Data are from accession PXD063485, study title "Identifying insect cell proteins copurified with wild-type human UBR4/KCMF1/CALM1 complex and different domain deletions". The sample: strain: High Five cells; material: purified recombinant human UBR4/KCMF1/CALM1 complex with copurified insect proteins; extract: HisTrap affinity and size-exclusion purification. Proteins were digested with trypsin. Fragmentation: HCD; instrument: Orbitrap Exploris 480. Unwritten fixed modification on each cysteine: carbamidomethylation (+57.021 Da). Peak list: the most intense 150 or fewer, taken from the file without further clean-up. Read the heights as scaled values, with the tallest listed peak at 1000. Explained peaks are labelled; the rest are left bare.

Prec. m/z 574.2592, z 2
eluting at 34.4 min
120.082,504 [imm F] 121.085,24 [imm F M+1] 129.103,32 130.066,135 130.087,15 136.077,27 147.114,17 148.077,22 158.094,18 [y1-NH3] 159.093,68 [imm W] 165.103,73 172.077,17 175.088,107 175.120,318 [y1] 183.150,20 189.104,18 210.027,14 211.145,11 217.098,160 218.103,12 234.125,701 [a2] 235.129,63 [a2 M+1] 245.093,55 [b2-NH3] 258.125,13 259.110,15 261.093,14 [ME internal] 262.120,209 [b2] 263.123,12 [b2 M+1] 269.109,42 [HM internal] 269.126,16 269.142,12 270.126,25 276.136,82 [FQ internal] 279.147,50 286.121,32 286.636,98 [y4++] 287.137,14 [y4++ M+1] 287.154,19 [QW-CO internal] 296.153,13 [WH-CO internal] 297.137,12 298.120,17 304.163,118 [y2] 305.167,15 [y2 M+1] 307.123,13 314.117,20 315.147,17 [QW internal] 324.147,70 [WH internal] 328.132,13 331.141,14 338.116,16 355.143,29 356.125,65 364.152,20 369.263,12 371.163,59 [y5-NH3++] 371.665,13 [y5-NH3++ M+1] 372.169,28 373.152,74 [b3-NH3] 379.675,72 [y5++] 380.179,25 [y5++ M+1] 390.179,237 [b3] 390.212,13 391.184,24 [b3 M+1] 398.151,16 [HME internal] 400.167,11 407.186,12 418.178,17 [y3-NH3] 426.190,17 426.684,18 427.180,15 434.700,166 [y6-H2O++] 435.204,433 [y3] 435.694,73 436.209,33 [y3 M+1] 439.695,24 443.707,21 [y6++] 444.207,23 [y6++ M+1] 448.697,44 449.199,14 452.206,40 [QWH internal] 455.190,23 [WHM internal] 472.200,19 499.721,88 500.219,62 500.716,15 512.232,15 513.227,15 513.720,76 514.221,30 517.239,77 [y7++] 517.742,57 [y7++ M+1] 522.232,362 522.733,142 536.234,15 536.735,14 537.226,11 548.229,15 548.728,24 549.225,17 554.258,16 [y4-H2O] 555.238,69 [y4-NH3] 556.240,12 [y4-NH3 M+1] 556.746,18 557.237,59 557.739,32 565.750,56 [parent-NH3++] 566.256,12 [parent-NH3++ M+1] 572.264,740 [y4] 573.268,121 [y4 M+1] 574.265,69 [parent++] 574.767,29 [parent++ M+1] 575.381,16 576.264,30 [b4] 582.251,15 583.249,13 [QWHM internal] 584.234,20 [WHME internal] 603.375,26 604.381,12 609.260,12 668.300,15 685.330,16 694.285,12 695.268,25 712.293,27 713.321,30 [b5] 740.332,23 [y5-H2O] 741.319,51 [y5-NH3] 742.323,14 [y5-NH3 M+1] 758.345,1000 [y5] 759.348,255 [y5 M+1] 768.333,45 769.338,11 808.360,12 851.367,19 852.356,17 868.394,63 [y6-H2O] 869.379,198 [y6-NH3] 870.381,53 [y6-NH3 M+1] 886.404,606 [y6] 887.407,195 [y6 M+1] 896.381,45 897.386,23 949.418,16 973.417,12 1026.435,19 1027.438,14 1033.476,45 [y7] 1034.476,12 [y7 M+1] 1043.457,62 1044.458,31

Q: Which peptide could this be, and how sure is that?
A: NFQWHMER
Certainty: 99%

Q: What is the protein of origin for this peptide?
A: Longitudinals lacking protein-like isoform X1 (LOC113498135, A0A7E5VZW9), residues 228 to 235.

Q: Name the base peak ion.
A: The m/z 758.345 peak is y5, meaning the last 5 residues (WHMER), charge 1+.

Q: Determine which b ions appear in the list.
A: b2, b3, b4 and b5.